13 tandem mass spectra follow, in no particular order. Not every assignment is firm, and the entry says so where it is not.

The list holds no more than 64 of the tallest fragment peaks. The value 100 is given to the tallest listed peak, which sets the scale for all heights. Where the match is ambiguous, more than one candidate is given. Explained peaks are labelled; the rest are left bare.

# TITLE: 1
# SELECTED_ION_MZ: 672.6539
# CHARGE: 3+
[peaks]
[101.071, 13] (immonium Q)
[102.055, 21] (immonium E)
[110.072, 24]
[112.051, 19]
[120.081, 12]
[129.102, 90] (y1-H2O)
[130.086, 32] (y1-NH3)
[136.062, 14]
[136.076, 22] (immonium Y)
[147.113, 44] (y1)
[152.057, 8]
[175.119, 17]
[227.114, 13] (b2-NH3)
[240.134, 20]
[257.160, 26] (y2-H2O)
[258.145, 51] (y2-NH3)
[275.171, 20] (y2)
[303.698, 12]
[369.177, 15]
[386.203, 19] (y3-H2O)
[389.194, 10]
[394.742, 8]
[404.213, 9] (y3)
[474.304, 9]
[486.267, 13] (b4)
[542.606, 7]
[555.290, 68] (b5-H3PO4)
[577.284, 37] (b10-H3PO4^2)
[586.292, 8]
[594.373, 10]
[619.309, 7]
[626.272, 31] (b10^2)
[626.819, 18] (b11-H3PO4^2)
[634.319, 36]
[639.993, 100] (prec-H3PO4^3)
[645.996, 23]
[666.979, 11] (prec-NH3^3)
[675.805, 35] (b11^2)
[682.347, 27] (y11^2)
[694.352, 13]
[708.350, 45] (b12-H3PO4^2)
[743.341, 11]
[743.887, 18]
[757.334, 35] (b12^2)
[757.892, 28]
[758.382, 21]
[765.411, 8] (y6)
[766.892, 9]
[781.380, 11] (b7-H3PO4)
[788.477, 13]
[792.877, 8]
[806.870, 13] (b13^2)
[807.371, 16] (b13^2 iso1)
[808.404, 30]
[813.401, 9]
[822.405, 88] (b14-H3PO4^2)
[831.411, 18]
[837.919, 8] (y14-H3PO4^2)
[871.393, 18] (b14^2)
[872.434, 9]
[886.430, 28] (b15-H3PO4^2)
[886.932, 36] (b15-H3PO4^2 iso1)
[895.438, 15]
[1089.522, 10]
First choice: SRIES[+79.9663]PERTDVYVEQK (99%)
Modified residues: phosphorylation on S5
Share of listed intensity explained: 68%
Source protein: Zinc finger and BTB domain-containing protein 34 (ZBTB34, Q8NCN2)
Order not shown by the fragments: S1-E4, P6-D10

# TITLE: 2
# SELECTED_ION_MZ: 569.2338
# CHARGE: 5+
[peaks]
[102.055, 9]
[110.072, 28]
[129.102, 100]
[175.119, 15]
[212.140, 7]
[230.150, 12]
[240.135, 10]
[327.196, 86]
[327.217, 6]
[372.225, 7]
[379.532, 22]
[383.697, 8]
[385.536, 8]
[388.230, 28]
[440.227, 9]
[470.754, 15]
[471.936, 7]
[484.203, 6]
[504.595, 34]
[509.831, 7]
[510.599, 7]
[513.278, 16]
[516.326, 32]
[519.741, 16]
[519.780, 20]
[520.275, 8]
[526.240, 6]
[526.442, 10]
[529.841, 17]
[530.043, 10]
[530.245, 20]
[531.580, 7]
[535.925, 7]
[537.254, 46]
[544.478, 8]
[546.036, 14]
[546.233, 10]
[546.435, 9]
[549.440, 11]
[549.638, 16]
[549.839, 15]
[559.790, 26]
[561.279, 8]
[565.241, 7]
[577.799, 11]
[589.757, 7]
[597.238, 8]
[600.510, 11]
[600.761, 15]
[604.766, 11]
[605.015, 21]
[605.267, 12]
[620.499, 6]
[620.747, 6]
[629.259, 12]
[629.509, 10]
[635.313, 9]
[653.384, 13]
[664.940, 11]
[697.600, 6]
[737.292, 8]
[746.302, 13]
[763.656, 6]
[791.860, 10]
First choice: unknown

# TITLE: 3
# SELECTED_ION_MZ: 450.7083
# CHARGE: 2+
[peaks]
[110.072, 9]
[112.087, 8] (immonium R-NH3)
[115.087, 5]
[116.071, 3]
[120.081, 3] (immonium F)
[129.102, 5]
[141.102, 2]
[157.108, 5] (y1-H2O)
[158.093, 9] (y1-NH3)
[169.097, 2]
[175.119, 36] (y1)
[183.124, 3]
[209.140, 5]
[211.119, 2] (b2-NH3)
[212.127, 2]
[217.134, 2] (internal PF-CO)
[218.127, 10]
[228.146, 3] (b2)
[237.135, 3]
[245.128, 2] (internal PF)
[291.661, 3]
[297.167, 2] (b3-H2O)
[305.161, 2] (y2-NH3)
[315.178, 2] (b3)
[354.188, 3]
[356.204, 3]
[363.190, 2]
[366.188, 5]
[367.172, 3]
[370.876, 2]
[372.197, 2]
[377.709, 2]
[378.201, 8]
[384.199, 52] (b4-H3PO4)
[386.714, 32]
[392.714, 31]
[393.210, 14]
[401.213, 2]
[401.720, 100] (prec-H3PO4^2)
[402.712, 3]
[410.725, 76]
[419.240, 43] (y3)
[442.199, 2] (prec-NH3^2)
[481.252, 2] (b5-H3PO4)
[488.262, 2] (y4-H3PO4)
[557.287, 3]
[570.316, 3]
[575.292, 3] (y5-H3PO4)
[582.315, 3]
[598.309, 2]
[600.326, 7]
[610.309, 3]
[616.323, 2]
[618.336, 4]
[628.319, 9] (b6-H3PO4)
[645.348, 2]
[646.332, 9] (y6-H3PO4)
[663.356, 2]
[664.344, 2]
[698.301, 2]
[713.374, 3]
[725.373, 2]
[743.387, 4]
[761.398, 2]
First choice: RASS[+79.9663]PFR (95%)
Modified residues: phosphorylation on S4
Share of listed intensity explained: 51%
Source protein: Nucleolar and coiled-body phosphoprotein 1 (NOLC1, Q14978)
Order not shown by the fragments: R1-A2, P5-F6

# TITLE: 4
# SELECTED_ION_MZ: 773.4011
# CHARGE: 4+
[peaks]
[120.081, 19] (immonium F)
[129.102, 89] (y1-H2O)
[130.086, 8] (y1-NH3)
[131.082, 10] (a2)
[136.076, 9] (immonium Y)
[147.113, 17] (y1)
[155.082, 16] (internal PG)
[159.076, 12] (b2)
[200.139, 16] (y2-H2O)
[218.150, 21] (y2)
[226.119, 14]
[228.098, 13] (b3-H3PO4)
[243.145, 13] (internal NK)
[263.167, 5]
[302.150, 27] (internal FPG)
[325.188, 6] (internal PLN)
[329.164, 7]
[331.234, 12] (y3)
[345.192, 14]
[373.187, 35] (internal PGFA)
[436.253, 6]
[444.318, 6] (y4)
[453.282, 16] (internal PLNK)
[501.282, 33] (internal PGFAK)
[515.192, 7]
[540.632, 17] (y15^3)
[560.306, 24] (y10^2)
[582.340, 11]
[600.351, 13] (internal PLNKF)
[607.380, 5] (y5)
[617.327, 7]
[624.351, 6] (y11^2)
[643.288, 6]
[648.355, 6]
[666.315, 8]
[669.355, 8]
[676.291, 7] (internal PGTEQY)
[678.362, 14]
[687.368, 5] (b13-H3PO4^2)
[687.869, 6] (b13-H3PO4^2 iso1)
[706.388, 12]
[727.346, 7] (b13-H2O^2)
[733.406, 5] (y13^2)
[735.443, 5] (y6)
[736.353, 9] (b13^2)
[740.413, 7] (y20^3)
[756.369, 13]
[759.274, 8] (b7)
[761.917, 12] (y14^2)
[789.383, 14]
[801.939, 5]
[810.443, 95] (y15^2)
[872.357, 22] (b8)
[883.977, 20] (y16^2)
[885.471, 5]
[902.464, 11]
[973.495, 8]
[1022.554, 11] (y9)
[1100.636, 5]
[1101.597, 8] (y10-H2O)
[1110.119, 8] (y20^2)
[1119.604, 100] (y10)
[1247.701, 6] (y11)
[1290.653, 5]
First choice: ASS[+79.9663]SSMKIPLNKFPGFAKPGTEQYLLAK (40%) or ASSSS[+79.9663]MKIPLNKFPGFAKPGTEQYLLAK (25%) or ASSS[+79.9663]SMKIPLNKFPGFAKPGTEQYLLAK (20%) or AS[+79.9663]SSSMKIPLNKFPGFAKPGTEQYLLAK (10%)
These differ only in where the modification sits.
Source protein: Sorting nexin-9 (SNX9, Q9Y5X1)

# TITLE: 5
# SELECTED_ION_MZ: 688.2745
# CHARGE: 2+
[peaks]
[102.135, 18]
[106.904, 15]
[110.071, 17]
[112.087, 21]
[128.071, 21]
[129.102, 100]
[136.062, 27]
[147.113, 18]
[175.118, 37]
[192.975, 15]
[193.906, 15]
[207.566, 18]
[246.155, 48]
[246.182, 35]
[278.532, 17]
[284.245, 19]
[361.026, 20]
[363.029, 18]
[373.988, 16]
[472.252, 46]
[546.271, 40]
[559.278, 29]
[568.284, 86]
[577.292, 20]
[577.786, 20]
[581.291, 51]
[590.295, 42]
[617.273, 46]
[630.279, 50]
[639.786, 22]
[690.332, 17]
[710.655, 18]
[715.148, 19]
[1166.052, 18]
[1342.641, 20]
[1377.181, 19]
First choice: unassigned

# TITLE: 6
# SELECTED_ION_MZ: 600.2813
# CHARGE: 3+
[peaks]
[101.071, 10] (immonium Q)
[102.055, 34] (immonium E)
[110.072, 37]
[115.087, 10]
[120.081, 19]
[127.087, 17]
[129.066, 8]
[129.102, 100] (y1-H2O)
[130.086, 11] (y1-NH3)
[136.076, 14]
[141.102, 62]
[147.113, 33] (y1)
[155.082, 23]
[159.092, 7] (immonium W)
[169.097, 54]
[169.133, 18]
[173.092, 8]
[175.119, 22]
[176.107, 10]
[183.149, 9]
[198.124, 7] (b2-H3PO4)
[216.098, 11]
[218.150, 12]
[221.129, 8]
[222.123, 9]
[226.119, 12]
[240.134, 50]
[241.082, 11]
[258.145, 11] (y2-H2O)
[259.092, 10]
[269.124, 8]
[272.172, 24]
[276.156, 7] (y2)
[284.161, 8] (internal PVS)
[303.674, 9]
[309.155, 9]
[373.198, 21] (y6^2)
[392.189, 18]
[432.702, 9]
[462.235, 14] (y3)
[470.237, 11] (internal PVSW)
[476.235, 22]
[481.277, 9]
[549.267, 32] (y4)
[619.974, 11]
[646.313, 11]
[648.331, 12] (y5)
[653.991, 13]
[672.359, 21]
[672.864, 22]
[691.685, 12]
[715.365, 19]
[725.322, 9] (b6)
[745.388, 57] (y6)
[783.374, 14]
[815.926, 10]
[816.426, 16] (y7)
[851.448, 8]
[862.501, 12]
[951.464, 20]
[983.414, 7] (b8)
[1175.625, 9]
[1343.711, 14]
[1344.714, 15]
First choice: KS[+79.9663]SLTQEEAPVSWEK (35%) or KSS[+79.9663]LTQEEAPVSWEK (35%) or KSSLT[+79.9663]QEEAPVSWEK (30%)
These differ only in where the modification sits.
Source protein: Putative Polycomb group protein ASXL2 (ASXL2, Q76L83)

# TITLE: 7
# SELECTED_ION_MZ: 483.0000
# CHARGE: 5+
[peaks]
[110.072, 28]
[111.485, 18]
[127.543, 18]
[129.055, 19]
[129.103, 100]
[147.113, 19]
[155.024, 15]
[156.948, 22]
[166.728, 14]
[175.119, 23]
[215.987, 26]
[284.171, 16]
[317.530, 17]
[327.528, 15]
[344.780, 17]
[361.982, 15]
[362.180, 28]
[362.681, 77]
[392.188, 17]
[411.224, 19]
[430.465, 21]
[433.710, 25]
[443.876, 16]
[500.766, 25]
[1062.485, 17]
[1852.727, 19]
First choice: no confident match

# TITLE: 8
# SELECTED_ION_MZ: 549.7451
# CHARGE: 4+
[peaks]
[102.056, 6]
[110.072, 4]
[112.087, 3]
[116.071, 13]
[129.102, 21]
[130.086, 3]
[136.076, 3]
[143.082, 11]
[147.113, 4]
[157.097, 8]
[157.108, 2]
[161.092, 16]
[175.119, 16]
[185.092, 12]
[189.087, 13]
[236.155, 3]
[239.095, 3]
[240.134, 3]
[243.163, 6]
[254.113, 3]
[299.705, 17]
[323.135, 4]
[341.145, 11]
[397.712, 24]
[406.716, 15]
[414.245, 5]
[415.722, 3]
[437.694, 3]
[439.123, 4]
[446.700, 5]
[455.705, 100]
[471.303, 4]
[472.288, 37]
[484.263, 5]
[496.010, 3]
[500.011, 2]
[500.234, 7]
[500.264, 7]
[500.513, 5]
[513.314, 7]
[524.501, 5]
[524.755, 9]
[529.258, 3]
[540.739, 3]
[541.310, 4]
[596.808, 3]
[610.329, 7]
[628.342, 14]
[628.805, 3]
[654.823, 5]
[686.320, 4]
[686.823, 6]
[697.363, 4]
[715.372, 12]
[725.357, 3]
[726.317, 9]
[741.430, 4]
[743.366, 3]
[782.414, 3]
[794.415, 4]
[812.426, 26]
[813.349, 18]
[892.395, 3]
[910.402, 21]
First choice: none found

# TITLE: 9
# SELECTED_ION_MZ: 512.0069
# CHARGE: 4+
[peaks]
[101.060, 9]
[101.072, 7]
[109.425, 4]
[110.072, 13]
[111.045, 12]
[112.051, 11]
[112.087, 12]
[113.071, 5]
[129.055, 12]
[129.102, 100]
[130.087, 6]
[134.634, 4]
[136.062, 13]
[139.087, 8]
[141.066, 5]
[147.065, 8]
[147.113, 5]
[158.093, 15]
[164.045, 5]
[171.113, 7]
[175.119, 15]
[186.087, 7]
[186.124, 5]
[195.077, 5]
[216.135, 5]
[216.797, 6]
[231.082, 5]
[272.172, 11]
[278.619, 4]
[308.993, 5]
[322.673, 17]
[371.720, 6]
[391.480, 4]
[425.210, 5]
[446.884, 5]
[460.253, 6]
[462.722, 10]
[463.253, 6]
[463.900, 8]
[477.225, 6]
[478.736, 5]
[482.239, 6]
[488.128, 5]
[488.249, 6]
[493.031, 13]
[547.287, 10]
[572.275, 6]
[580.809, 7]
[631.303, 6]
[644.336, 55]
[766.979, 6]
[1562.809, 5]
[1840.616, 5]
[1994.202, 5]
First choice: no confident match

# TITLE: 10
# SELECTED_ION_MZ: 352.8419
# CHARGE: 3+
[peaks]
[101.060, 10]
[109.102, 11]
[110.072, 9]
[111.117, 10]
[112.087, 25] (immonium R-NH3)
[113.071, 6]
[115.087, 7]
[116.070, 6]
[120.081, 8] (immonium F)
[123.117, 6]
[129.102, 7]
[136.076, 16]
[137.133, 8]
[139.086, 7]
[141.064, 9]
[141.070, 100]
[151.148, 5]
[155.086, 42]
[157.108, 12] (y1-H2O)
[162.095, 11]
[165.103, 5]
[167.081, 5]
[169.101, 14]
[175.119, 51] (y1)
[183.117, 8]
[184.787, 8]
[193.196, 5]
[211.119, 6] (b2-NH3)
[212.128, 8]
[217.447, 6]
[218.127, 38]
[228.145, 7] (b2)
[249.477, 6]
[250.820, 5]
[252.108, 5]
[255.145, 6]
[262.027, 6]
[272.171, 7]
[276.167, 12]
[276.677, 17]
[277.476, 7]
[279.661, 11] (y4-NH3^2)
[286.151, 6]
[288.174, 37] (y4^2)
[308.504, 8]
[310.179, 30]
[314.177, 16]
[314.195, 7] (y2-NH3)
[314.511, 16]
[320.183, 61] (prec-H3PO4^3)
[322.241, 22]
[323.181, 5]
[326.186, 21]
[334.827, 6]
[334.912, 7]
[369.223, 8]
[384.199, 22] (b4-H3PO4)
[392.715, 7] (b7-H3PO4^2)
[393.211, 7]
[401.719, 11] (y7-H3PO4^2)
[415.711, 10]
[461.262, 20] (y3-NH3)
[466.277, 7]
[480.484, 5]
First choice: RASS[+79.9663]PFRR (65%) or RAS[+79.9663]SPFRR (35%)
These differ only in where the modification sits.
Source protein: Nucleolar and coiled-body phosphoprotein 1 (NOLC1, Q14978)

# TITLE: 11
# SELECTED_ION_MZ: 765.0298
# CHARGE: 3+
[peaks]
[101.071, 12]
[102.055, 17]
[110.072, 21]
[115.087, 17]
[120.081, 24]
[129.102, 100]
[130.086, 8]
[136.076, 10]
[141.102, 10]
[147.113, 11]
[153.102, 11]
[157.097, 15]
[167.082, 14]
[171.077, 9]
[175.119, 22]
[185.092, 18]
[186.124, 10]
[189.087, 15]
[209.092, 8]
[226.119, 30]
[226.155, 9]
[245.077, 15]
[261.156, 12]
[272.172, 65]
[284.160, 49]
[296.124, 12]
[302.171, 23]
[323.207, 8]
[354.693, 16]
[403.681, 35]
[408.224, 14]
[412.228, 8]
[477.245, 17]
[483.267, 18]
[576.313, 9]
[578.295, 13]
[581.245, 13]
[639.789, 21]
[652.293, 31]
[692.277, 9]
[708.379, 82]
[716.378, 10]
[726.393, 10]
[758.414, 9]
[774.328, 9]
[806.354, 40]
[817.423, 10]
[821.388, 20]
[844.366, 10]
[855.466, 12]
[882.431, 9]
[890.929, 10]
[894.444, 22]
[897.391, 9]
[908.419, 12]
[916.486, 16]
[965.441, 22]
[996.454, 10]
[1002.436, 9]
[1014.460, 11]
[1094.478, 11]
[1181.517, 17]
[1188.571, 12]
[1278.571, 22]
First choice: unassigned

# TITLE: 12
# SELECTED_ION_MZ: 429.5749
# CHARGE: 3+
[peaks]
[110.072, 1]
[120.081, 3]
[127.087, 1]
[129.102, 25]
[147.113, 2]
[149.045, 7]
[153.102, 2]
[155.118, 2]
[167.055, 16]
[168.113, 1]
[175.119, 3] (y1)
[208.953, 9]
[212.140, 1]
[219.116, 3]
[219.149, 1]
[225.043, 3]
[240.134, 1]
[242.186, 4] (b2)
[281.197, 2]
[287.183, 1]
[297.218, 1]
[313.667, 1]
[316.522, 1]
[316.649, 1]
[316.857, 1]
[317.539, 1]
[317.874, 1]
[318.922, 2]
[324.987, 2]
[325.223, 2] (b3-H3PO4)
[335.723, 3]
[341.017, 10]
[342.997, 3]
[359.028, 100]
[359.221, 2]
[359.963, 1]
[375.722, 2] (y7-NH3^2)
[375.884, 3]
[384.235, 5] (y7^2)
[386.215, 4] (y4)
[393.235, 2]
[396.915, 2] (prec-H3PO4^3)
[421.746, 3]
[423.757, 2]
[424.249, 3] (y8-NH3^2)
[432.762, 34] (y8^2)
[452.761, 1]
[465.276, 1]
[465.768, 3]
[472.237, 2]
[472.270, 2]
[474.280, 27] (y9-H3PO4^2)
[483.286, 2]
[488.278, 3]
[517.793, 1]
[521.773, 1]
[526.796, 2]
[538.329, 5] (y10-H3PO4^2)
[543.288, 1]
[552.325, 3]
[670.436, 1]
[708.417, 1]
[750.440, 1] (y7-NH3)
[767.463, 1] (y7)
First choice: IKT[+79.9663]PPKRPGGR (99%)
Modified residues: phosphorylation on T3
Share of listed intensity explained: 27%
Source protein: Histone-lysine N-methyltransferase EZH2 (EZH2, Q15910)
Order not shown by the fragments: I1-K2, P5-R7, P8-G10

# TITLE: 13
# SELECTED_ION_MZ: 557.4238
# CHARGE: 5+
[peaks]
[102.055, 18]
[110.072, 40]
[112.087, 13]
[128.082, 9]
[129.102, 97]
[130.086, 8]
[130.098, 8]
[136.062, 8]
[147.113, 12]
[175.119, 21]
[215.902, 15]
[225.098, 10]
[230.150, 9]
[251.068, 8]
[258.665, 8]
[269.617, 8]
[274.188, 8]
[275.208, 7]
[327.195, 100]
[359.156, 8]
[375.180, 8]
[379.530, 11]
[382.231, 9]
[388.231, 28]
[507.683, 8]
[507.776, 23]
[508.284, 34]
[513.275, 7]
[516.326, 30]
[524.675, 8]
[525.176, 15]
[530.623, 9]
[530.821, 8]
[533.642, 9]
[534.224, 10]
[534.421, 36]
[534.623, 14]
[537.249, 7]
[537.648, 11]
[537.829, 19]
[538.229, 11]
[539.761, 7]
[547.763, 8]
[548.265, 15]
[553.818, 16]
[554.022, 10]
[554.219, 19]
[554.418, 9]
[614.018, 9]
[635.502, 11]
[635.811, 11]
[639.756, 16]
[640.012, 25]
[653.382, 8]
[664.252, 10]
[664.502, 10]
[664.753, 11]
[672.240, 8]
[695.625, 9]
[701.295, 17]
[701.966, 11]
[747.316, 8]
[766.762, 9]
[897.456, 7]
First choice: unknown

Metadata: The sample was taken from Homo sapiens. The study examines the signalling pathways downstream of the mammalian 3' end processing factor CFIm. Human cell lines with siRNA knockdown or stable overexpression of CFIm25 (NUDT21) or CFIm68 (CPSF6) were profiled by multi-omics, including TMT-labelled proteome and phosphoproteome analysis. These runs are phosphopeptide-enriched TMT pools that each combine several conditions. Instrument = Q Exactive HF.